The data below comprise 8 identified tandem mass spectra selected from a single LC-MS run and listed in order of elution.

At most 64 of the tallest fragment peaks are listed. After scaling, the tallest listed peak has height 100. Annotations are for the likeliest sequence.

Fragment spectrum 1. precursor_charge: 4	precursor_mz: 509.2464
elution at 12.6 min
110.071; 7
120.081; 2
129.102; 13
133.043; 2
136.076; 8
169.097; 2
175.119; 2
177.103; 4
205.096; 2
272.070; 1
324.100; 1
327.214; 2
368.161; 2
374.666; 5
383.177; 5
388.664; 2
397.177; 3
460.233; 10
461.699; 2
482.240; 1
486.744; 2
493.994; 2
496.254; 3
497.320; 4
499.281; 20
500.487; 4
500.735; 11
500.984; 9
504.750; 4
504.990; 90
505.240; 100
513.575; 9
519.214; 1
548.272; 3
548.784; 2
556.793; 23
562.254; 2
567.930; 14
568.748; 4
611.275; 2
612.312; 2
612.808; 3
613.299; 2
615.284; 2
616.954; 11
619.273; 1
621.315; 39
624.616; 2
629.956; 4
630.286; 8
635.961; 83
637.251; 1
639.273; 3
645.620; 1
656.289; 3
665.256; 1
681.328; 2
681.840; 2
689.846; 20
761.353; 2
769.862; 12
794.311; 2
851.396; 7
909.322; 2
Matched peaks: 175.119: y1 +R, 497.320: y4 +PKP, 327.214: y5++ +R, 499.281: y8++ +SQE, 556.793: y9++ +D, 621.315: y10++ +E, 689.846: y11++ +H, 460.233: y11+++, 769.862: y12++ +C[Carbamidomethyl], 513.575: y12+++, 851.396: y13++ +Y, 567.930: y13+++, 616.954: y14+++ +F, 635.961: y15+++ +G, 496.254: b4, 656.289: b5 +C[Carbamidomethyl], 397.177: b6++ +H, 461.699: b7++ +E, 519.214: b8++ +D, 612.312: y10-H2O++, 612.808: y10-NH3++, 681.328: y11-NH3++, 761.353: y12-NH3++, 169.097: b2-NH3, 388.664: b6-NH3++, 504.750: precursor-H2O++++, 504.990: precursor-NH3++++, 177.103: internal GF-CO, 205.096: internal GF, 324.100: internal YC[Carbamidomethyl], 368.161: internal GFY, 110.071: H immonium, 120.081: F immonium, 133.043: C(cam) immonium, 136.076: Y immonium, 505.240: precursor-NH3++++ M+1
Potential peptides:
  KGFYC[Carbamidomethyl]HEDSQERPKPR (confidence 99%)
Mods: carbamidomethylation on C5
Calculated monoisotopic mass: 2032.9537 Da
Error: +1.4 ppm
Intensity explained: 84%
Residues whose order the peaks leave open: S9-E11, P13-P15

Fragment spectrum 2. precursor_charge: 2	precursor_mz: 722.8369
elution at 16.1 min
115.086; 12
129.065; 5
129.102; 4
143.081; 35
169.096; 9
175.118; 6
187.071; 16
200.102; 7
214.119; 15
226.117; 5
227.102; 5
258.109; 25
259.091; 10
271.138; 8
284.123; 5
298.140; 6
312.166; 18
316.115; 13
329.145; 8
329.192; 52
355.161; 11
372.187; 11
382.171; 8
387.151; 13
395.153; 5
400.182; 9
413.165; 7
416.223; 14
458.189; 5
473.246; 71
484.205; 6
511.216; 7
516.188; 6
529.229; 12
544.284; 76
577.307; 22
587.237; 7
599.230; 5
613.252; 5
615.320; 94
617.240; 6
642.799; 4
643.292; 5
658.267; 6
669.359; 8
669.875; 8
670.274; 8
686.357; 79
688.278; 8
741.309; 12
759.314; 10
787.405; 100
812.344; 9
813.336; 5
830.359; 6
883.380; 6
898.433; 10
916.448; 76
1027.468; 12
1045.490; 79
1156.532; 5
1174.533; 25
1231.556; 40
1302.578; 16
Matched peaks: 175.118: y1 +R, 329.192: y3 +PG, 416.223: y4 +S, 473.246: y5 +G, 544.284: y6 +A, 615.320: y7 +A, 686.357: y8 +A, 787.405: y9 +T, 916.448: y10 +E, 1045.490: y11 +E, 1174.533: y12 +E, 1231.556: y13 +G, 143.081: b2 +AA, 214.119: b3 +A, 271.138: b4 +G, 400.182: b5 +E, 529.229: b6 +E, 658.267: b7 +E, 759.314: b8 +T, 830.359: b9 +A, 312.166: y3-NH3, 898.433: y10-H2O, 1156.532: y12-H2O, 642.799: y14-H2O++, 643.292: y14-NH3++, 382.171: b5-H2O, 511.216: b6-H2O, 741.309: b8-H2O, 812.344: b9-H2O, 883.380: b10-H2O, 115.086: a2, 372.187: a5, 129.065: internal AG, 187.071: internal GE, 200.102: internal AAG, 258.109: internal AGE, 259.091: internal EE, 316.115: internal GEE, 329.145: internal AAGE, 387.151: internal AGEE
Potential peptides:
  AAAGEEETAAAGSPGR (confidence 99%)
Mods: none
Calculated monoisotopic mass: 1443.6590 Da
Error: +0.2 ppm
Intensity explained: 85%
Residues whose order the peaks leave open: P14-G15

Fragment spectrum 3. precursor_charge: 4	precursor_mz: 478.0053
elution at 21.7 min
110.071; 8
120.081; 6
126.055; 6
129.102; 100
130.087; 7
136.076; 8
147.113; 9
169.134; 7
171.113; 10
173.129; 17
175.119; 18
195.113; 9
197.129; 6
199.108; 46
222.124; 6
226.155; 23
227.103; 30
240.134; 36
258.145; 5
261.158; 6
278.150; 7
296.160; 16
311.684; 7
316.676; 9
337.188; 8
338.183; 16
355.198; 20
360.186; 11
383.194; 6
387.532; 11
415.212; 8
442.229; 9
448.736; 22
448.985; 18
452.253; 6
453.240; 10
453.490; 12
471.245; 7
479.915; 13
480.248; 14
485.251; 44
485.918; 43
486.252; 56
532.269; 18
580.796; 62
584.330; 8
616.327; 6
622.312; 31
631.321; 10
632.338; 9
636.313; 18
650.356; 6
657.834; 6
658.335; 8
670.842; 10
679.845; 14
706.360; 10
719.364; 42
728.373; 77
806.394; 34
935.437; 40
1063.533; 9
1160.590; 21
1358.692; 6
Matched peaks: 175.119: y1 +R, 338.183: y2 +Y, 485.251: y3 +F, 622.312: y4 +H, 719.364: y5 +P, 360.186: y5++, 806.394: y6 +S, 935.437: y7 +E, 1063.533: y8 +K, 532.269: y8++, 1160.590: y9 +P, 580.796: y9++, 387.532: y9+++, 631.321: y10++ +T, 1358.692: y11 +P, 679.845: y11++, 728.373: y12++ +P, 485.918: y12+++, 453.240: y15++++ +PEK, 197.129: b2 +VP, 670.842: y11-H2O++, 169.134: a2, 171.113: internal PT-CO, 195.113: internal PP, 199.108: internal PT, 226.155: internal KP, 227.103: internal PE, 240.134: internal EK-H2O, 258.145: internal EK, 278.150: internal PPT-H2O, 296.160: internal PPT, 337.188: internal PEK-H2O, 355.198: internal PEK, 442.229: internal PKES, 452.253: internal PEKP, 650.356: internal PEKPPT, 110.071: H immonium, 120.081: F immonium, 136.076: Y immonium, 453.490: y15++++ M+1, 486.252: y12+++ M+1
Potential peptides:
  VPEKPPTPKESPHFYR (confidence 99%)
Mods: none
Calculated monoisotopic mass: 1907.9894 Da
Error: +1.4 ppm
Intensity explained: 73%
Residues whose order the peaks leave open: E3-K4

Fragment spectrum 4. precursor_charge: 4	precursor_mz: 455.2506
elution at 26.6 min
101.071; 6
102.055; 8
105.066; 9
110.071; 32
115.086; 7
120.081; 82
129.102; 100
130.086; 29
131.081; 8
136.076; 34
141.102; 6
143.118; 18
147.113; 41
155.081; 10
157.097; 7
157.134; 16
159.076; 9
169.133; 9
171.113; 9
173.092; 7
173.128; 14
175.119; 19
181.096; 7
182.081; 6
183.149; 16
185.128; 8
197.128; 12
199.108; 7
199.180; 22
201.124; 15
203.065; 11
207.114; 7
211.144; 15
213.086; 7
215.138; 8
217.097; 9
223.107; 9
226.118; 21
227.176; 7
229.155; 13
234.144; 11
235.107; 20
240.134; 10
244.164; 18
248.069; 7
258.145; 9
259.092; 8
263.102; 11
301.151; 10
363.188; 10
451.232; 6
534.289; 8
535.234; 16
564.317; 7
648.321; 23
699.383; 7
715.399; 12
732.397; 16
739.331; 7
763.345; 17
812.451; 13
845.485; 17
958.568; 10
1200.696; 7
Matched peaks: 147.113: y1 +K, 234.144: y2 +S, 732.397: y7, 845.485: y8 +L, 958.568: y9 +L, 1200.696: y11 +EL, 201.124: b2 +IS, 129.102: y1-H2O, 130.086: y1-NH3, 157.097: y3-H2O++, 173.128: a2, 102.055: E immonium
Potential peptides:
  ISC[Carbamidomethyl]KEELLLGRTSPSK (confidence 90%)
Mods: carbamidomethylation on C3
Calculated monoisotopic mass: 1816.9717 Da
Error: +0.9 ppm
Intensity explained: 29%
Residues whose order the peaks leave open: I1-S2, C3-E5, E6-L7, G10-P14

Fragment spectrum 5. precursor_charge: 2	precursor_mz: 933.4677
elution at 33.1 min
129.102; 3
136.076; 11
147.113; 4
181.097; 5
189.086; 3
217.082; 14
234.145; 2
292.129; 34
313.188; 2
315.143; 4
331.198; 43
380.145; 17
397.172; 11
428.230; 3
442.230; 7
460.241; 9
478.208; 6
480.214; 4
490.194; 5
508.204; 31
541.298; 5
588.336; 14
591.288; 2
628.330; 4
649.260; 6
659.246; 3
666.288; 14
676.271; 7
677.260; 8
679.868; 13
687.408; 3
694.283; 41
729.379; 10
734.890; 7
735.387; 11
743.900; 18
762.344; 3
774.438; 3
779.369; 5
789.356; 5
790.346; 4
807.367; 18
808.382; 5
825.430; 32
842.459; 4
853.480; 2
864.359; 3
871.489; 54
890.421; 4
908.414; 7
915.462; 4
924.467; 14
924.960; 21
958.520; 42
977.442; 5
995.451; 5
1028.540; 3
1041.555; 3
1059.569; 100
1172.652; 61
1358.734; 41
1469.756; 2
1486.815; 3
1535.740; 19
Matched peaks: 147.113: y1 +K, 234.145: y2 +S, 331.198: y3 +P, 460.241: y4 +E, 588.336: y5 +K, 687.408: y6 +V, 774.438: y7 +S, 871.489: y8 +P, 958.520: y9 +S, 1059.569: y10 +T, 1172.652: y11 +I, 1358.734: y12 +W, 679.868: y12++, 743.900: y13++ +Q, 825.430: y14++ +Y, 217.082: b2 +SE, 380.145: b3 +Y, 508.204: b4 +Q, 694.283: b5 +W, 807.367: b6 +I, 908.414: b7 +T, 995.451: b8 +S, 1535.740: b13, 129.102: y1-H2O, 313.188: y3-H2O, 442.230: y4-H2O, 853.480: y8-H2O, 1041.555: y10-H2O, 1469.756: y13-NH3, 734.890: y13-H2O++, 735.387: y13-NH3++, 490.194: b4-H2O, 676.271: b5-H2O, 677.260: b5-NH3, 789.356: b6-H2O, 790.346: b6-NH3, 977.442: b8-H2O, 808.382: b14-NH3++, 189.086: a2, 666.288: a5, 779.369: a6, 924.467: precursor-H2O++, 924.960: precursor-NH3++, 292.129: internal YQ, 315.143: internal QW, 428.230: internal QWI, 478.208: internal YQW, 541.298: internal PSVKE, 136.076: Y immonium
Potential peptides:
  SEYQWITSPSVKEPSK (confidence 99%)
Mods: none
Calculated monoisotopic mass: 1864.9207 Da
Error: +0.1 ppm
Intensity explained: 92%
Residues whose order the peaks leave open: S1-E2

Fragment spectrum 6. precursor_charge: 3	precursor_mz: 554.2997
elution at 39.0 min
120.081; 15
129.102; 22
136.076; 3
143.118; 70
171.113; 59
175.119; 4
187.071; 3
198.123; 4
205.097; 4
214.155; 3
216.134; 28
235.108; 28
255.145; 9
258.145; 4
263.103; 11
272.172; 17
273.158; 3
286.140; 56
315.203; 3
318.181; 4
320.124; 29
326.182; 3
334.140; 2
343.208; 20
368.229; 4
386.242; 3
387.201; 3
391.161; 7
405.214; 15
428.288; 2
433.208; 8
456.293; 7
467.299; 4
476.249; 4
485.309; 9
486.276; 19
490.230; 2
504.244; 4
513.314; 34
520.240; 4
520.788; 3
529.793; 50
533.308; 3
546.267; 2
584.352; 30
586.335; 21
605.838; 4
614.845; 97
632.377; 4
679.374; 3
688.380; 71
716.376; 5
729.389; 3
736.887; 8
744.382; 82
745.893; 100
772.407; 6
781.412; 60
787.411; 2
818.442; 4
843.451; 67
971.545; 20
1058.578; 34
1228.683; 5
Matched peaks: 175.119: y1 +R, 272.172: y2 +P, 343.208: y3 +A, 456.293: y4 +L, 513.314: y5 +G, 584.352: y6 +A, 744.382: y7 +C[Carbamidomethyl], 843.451: y8 +V, 971.545: y9 +K, 486.276: y9++, 1058.578: y10 +S, 529.793: y10++, 586.335: y11++ +L, 1228.683: y12 +G, 614.845: y12++, 688.380: y13++ +F, 745.893: y14++ +D, 781.412: y15++ +A, 171.113: b2 +VA, 286.140: b3 +D, 433.208: b4 +F, 490.230: b5 +G, 818.442: b8 +LSK, 255.145: y2-NH3, 326.182: y3-NH3, 520.788: y10-H2O++, 605.838: y12-H2O++, 679.374: y13-H2O++, 736.887: y14-H2O++, 772.407: y15-H2O++, 143.118: a2, 258.145: a3, 405.214: a4, 187.071: internal AD, 198.123: internal SK-H2O, 205.097: internal FG, 216.134: internal SK, 235.108: internal DF-CO, 263.103: internal DF, 315.203: internal SKV, 318.181: internal FGL, 320.124: internal DFG, 334.140: internal ADF, 386.242: internal GLSK, 391.161: internal ADFG, 428.288: internal LSKV, 120.081: F immonium
Potential peptides:
  VADFGLSKVC[Carbamidomethyl]AGLAPR (confidence 99%)
Mods: carbamidomethylation on C10
Calculated monoisotopic mass: 1659.8767 Da
Error: +0.4 ppm
Intensity explained: 93%
Residues whose order the peaks leave open: none

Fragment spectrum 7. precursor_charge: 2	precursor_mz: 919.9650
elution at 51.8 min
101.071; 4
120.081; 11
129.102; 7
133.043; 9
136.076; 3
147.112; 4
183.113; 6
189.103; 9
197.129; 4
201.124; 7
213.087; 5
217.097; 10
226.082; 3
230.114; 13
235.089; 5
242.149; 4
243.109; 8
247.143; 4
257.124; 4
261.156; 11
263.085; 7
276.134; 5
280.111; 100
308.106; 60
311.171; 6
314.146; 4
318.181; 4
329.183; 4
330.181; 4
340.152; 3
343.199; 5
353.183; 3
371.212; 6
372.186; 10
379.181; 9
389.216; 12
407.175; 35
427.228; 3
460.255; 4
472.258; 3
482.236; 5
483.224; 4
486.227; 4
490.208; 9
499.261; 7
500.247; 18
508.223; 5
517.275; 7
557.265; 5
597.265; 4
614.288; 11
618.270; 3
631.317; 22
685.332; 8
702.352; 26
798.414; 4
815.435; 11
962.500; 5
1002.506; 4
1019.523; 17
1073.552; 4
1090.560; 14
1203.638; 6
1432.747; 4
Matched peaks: 147.112: y1 +K, 261.156: y2 +N, 389.216: y3 +Q, 517.275: y4 +Q, 631.317: y5 +N, 702.352: y6 +A, 815.435: y7 +L, 962.500: y8 +F, 1019.523: y9 +G, 1090.560: y10 +A, 1203.638: y11 +L, 1432.747: y13 +TQ, 308.106: b2 +C[Carbamidomethyl]F, 407.175: b3 +V, 508.223: b4 +T, 129.102: y1-H2O, 372.186: y3-NH3, 499.261: y4-H2O, 500.247: y4-NH3, 614.288: y5-NH3, 685.332: y6-NH3, 798.414: y7-NH3, 1002.506: y9-NH3, 490.208: b4-H2O, 618.270: b5-H2O, 133.043: a1, 280.111: a2, 379.181: a3, 183.113: internal VT-H2O, 201.124: internal VT, 230.114: internal TQ, 242.149: internal QL, 243.109: internal NQ, 247.143: internal FV, 257.124: internal QQ, 276.134: internal AGF, 311.171: internal VTQ-H2O, 314.146: internal ANQ, 318.181: internal GFL, 329.183: internal VTQ, 343.199: internal TQL, 427.228: internal LANQ, 101.071: Q immonium, 120.081: F immonium
Potential peptides:
  C[Carbamidomethyl]FVTQLAGFLANQQNK (confidence 99%)
Mods: carbamidomethylation on C1
Calculated monoisotopic mass: 1837.9145 Da
Error: +0.5 ppm
Intensity explained: 85%
Residues whose order the peaks leave open: C1-F2

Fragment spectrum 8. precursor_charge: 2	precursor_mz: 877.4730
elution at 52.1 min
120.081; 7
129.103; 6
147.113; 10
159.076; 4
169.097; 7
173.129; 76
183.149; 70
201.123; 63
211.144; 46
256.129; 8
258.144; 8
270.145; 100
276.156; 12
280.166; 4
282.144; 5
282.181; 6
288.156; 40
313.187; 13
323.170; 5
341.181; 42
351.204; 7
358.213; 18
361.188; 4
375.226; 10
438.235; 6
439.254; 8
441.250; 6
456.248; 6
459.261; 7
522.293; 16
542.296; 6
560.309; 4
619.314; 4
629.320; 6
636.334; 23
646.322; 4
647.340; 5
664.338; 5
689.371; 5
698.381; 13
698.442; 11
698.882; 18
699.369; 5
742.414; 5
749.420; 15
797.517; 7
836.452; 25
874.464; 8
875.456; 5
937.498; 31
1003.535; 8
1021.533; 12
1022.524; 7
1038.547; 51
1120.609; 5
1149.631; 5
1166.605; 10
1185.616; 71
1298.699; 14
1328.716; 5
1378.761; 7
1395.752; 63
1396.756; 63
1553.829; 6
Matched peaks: 147.113: y1 +K, 276.156: y2 +E, 375.226: y3 +V, 522.293: y4 +F, 636.334: y5 +N, 749.420: y6 +L, 836.452: y7 +S, 937.498: y8 +T, 1038.547: y9 +T, 1185.616: y10 +F, 1298.699: y11 +I, 1395.752: y12 +P, 698.381: y12++, 1553.829: y14 +SA, 201.123: b2 +SL, 288.156: b3 +S, 456.248: b5 +AP, 129.103: y1-H2O, 258.144: y2-H2O, 619.314: y5-NH3, 689.371: y12-H2O++, 270.145: b3-H2O, 341.181: b4-H2O, 438.235: b5-H2O, 173.129: a2, 159.076: internal SA, 169.097: internal AP, 183.149: internal PI-CO, 211.144: internal PI, 256.129: internal SAP, 282.181: internal API, 358.213: internal PIF, 361.188: internal NFV, 459.261: internal PIFT, 560.309: internal PIFTT, 647.340: internal PIFTTS, 120.081: F immonium, 698.882: y12++ M+1, 1396.756: y12 M+1
Potential peptides:
  SLSAPIFTTSLNFVEK (confidence 99%)
Mods: none
Calculated monoisotopic mass: 1752.9298 Da
Error: +0.9 ppm
Intensity explained: 85%
Residues whose order the peaks leave open: S1-L2

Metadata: Sample conditions: run type: standard. Precursors were fragmented using HCD. No biological sample was used; the peptides were synthesised.